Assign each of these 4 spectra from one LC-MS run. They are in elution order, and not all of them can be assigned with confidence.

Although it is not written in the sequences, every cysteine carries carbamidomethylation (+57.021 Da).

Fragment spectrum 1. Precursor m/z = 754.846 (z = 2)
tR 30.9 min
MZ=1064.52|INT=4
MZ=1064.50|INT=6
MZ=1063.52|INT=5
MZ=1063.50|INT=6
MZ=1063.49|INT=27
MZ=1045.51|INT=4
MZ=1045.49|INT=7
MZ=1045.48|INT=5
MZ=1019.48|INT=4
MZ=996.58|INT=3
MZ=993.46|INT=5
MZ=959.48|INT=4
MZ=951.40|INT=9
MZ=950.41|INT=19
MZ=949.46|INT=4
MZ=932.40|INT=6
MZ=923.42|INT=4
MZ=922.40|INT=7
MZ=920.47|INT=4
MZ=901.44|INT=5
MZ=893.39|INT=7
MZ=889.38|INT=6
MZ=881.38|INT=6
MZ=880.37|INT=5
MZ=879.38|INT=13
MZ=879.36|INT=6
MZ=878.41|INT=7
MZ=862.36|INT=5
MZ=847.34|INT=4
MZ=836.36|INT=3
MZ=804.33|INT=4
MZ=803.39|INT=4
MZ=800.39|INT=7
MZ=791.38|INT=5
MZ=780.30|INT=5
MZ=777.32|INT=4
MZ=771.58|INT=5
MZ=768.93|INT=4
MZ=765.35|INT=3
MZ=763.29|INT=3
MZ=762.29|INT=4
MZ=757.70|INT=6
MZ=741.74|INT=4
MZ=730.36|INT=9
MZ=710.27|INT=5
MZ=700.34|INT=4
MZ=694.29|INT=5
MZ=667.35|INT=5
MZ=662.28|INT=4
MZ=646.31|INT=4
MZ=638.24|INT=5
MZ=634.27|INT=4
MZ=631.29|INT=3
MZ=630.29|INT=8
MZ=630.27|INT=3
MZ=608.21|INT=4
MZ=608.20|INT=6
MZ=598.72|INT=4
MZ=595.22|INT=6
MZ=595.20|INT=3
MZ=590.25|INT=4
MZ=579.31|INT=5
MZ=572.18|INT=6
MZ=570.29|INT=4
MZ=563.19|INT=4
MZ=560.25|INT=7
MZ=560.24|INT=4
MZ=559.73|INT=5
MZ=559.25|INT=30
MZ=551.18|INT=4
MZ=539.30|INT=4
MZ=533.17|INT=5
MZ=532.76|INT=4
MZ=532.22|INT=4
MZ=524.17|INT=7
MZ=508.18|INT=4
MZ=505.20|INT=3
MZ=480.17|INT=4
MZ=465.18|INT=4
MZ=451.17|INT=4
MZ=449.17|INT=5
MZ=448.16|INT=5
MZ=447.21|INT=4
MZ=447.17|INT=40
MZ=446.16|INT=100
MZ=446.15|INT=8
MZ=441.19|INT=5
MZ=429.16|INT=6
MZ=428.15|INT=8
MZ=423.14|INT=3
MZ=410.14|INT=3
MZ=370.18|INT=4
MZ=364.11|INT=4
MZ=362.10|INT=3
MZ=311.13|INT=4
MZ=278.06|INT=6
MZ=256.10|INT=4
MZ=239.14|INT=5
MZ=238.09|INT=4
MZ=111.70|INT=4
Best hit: GGASGYDTAVALPASGD
Reliability: 90%
Termini: one end was not made by the enzyme
Peak labels: y3 at 278.06; y5-18 at 428.15; y5 at 446.16; y5 M+1 at 447.17; a6 at 465.18; y6 at 559.25; b7-18 at 590.25; b7 at 608.20; y7 at 630.29; y7 M+1 at 631.29; b9-18 at 762.29; b9 at 780.30; y9 at 800.39; b10 at 879.38; b10 M+1 at 880.37; y10 at 901.44; b11-18 at 932.40; b11 at 950.41; b11 M+1 at 951.40; b12-18 at 1045.49; b12 at 1063.49

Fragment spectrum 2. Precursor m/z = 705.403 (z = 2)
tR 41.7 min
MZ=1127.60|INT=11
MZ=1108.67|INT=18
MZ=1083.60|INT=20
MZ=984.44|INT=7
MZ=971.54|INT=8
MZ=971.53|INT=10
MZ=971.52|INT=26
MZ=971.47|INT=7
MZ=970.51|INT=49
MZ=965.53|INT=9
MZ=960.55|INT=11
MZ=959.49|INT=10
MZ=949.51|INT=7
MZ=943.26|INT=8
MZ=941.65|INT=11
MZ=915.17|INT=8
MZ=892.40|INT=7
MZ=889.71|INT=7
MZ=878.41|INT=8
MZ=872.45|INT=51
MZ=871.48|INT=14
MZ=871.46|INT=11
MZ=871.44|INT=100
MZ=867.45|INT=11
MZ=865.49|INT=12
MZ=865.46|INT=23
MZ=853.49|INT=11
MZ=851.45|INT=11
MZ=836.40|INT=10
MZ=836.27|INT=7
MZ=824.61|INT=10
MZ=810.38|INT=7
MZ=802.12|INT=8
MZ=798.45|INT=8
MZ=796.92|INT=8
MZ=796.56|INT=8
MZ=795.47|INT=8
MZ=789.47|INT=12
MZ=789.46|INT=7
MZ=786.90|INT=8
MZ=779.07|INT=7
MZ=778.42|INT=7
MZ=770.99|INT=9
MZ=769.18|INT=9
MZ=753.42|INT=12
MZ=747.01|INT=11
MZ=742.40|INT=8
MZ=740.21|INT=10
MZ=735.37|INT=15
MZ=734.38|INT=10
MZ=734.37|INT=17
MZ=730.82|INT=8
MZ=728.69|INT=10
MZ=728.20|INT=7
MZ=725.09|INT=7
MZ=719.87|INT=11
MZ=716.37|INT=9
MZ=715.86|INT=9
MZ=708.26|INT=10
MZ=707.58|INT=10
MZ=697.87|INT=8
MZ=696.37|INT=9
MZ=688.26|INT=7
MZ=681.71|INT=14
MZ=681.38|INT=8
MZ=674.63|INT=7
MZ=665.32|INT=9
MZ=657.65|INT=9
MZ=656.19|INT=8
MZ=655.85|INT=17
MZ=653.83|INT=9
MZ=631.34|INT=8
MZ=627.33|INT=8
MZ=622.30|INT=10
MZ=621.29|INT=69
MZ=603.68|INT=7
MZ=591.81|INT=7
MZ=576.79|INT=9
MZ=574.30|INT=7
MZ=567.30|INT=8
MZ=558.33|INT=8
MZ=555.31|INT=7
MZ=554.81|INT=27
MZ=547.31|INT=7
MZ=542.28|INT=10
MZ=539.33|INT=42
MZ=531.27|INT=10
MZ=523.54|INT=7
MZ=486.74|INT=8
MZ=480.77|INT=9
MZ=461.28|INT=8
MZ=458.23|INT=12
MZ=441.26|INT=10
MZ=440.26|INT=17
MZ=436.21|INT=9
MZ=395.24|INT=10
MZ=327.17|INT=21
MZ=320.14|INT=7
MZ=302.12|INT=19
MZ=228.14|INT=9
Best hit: VGAVLVHLYRPW
Reliability: 99%
Termini: one end was not made by the enzyme
Peak labels: b3 at 228.14; y2 at 302.12; b4 at 327.17; y6(2+) at 436.21; b5 at 440.26; y3 at 458.23; b6 at 539.33; y8(2+) at 542.28; y9(2+) at 591.81; y4 at 621.29; y4 M+1 at 622.30; y10(2+) at 627.33; y11(2+) at 655.85; p-18(2+) at 696.37; y5-18 at 716.37; y5 at 734.37; b8 at 789.47; y6 at 871.44; y7 at 970.51; y7 M+1 at 971.47; y8 at 1083.60; b10 at 1108.67

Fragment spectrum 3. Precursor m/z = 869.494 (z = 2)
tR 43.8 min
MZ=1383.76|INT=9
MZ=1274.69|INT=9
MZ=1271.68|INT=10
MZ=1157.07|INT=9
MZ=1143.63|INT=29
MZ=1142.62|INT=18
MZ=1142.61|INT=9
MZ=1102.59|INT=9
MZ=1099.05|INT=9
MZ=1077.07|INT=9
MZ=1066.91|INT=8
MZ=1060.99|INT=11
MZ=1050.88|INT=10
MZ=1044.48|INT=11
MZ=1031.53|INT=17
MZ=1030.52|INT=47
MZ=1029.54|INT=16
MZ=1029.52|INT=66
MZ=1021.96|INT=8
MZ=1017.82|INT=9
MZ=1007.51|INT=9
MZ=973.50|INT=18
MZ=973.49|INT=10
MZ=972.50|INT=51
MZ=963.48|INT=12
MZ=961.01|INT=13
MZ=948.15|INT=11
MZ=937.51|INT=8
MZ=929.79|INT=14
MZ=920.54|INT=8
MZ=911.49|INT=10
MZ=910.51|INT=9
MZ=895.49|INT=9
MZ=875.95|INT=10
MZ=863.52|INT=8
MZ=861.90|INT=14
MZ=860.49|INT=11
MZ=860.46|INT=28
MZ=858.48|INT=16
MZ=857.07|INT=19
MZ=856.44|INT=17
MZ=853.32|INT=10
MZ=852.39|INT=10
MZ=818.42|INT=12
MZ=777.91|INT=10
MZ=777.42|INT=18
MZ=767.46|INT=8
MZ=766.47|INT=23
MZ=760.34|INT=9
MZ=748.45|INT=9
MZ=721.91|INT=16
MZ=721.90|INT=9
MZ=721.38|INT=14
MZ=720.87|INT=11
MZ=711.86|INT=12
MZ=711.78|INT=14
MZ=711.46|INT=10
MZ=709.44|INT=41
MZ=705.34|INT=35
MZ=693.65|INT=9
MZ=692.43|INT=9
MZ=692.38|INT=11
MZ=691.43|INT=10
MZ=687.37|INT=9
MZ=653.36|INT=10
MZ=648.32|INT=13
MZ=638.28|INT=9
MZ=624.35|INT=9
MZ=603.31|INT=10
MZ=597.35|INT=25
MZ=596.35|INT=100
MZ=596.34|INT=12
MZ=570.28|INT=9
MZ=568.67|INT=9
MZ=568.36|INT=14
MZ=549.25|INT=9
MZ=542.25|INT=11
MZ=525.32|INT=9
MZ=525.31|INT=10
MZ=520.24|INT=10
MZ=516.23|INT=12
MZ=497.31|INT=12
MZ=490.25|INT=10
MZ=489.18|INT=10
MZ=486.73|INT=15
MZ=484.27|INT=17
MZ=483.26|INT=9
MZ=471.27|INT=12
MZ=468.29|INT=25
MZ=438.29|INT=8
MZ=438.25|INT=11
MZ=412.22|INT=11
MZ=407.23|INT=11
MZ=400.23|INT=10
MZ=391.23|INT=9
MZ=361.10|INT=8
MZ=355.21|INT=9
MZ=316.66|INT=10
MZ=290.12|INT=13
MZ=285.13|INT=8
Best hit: LAIGLGAIGPGIGQGTASGK
Reliability: 99%
Termini: one end was not made by the enzyme
Peak labels: b4 at 355.21; y10(2+) at 438.25; b5 at 468.29; y11(2+) at 486.73; a6 at 497.31; y6 at 520.24; b6 at 525.31; a7 at 568.36; b7 at 596.35; b7 M+1 at 597.35; y7 at 648.32; y8-18 at 687.37; b8-18 at 691.43; y16(2+) or b8-17 at 692.38; y8 at 705.34; b8 at 709.44; y17(2+) at 720.87; b9-18 at 748.45; b9 at 766.47; b9 M+1 at 767.46; y18(2+) at 777.42; y9 at 818.42; p-18(2+) at 860.46; b10 at 863.52; b11 at 920.54; y11 at 972.50; y11 M+1 at 973.49; y12 at 1029.52; y13 at 1142.62; y16 at 1383.76

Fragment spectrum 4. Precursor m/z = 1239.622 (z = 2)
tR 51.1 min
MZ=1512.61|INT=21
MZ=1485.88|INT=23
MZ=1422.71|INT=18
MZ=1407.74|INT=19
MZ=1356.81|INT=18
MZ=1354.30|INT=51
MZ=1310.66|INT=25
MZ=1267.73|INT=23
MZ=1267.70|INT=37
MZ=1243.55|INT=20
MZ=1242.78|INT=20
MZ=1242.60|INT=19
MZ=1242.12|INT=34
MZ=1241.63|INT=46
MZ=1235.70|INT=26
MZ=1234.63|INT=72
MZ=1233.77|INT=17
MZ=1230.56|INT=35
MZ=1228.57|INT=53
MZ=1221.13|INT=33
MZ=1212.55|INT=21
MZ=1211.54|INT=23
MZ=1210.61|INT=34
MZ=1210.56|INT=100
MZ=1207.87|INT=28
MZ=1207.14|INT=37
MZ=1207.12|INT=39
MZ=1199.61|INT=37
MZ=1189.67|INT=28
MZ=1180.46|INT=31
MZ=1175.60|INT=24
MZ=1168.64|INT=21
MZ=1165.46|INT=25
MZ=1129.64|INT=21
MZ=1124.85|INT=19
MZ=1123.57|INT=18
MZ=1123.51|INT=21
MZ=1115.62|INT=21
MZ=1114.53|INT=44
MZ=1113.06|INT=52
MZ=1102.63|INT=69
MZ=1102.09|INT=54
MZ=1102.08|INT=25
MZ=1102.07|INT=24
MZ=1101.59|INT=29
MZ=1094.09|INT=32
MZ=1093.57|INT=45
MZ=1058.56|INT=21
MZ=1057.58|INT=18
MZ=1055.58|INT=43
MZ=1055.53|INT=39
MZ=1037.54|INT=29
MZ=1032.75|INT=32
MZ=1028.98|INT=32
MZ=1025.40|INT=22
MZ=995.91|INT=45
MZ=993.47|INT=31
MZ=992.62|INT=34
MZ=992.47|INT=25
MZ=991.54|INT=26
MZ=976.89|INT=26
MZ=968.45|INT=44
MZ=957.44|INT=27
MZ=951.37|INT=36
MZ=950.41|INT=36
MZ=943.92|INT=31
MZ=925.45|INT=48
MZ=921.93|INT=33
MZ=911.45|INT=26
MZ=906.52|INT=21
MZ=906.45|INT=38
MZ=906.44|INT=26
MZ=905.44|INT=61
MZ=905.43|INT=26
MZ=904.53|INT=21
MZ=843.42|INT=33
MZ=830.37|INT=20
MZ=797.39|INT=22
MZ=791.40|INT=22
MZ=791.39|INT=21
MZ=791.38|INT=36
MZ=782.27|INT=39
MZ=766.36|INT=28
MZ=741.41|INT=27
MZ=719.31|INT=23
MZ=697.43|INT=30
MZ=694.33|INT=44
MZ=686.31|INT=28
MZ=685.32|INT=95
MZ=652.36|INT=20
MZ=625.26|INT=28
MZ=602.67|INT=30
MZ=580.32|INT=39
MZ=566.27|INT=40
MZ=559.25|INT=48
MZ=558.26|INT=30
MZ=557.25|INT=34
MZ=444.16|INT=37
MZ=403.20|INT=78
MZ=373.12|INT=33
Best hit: AGM(ox)PALQGSILLVSMSNPQYDIR at M+1
Reliability: 45%
Other candidates: AGM(ox)PALQGSILLVSMSN(deam)PQYDIR, probability 35%; other, probability 20%
The 1 Da shift has two readings: isotope or deamidation.
Peak labels under the best match: b4 at 373.12; y3 at 403.20; b5 at 444.16; b6 at 557.25; y4 at 566.27; b7 at 685.32; b7 M+1 at 686.31; y5 at 694.33; y6 at 791.38; y7 at 905.44; y7 M+1 at 906.44; b10-17 at 925.45; y8 at 992.47; b11-18 at 1037.54; b11 at 1055.58; y20(2+) at 1101.59; y9 at 1123.51; b12 at 1168.64; y10 at 1210.56; b13 at 1267.70; y12 at 1422.71; b15 at 1485.88

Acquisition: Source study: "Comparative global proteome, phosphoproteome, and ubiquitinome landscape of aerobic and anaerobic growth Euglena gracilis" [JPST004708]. The sample is from Euglena gracilis. Conditions of this sample: strain: NIES-48; material: cells; treatment: anaerobic (sealed, dark, no shaking, 2 days); medium: nitrogen-free modified Cramer-Myers medium pH 3.5; extract: K-epsilon-GG ubiquitin remnant peptide enrichment; method: timsTOF HT, 60 min gradient, DDA. For digestion, trypsin was used. Expect fragment mass errors of up to 0.5 m/z.